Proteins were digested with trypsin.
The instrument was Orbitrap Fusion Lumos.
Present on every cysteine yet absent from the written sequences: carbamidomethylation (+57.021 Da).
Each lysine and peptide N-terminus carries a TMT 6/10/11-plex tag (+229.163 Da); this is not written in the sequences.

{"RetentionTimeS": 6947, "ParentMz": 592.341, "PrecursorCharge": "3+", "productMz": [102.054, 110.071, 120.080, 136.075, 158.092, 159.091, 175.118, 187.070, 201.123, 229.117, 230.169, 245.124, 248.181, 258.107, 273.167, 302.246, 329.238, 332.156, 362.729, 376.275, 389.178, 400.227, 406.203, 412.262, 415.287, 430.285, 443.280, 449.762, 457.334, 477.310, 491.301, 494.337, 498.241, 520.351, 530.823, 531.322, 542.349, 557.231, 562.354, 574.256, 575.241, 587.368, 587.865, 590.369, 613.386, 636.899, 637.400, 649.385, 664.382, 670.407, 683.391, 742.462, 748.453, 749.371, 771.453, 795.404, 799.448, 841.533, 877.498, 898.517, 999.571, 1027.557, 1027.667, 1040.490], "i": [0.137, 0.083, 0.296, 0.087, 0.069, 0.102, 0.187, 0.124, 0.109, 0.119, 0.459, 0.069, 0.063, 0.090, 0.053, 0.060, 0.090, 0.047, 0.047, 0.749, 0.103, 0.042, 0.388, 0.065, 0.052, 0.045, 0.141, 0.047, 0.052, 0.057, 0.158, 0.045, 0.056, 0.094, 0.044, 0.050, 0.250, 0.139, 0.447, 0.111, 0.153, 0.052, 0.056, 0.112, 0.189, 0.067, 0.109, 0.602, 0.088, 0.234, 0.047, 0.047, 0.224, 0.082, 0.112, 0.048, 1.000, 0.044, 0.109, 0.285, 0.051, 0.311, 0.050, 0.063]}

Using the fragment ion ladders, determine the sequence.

With m/z 592.341 and charge 3+, the precursor has a neutral mass of 1774.001 Da.

y series (read from the C-terminus; start 19.018, water plus a proton):
y1 376.275: +357.257 = K(+229.16)
y2 562.354: +186.079 = W
y3 649.385: +87.031 = S
y4 748.453: +99.068 = V
y5 877.498: +129.045 = E
Intact peptide (MH+) less the final y ion: 897.51 = an unresolved gap

The b series goes from the N-terminus, and its starting value is a proton (1.007):
b2 443.280: +442.273 = a gap that could be G + R, or N + V, after taking off the terminal +229.16
b3 542.349: +99.069 = V
b4 613.386: +71.037 = A
b5 670.407: +57.021 = G
b6 799.448: +129.041 = E
b7 898.517: +99.069 = V
b8 1027.557: +129.040 = E

The steps fix [442.273]VAGEVEVSWK, where a mass stands for residues that they leave open.

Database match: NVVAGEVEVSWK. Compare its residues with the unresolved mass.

442.273: [TMT6plex]-NV, 442.274 by calculation
Total: 1774.003 Da calculated, 1774.001 Da from the precursor.

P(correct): 99%
Interpreted peaks: 799.448 b6+ | 376.275 y1+ | 649.385 y3+ | 230.169 tag ion | 562.354 y2+ | 1027.557 b8+ | 898.517 b7+ | 542.349 b3+ | 670.407 b5+ | 748.453 y4+ | 613.386 b4+ | 443.280 b2+ | 102.054 imm(E) | 187.070 int GE | 229.117 int EV | 771.453 a6+ | 877.498 y5+ | 201.123 int EV-CO | 159.091 imm(W) | 258.107 int AGE | 273.167 y2-NH3++ | 415.287 a2+ | 999.571 a8+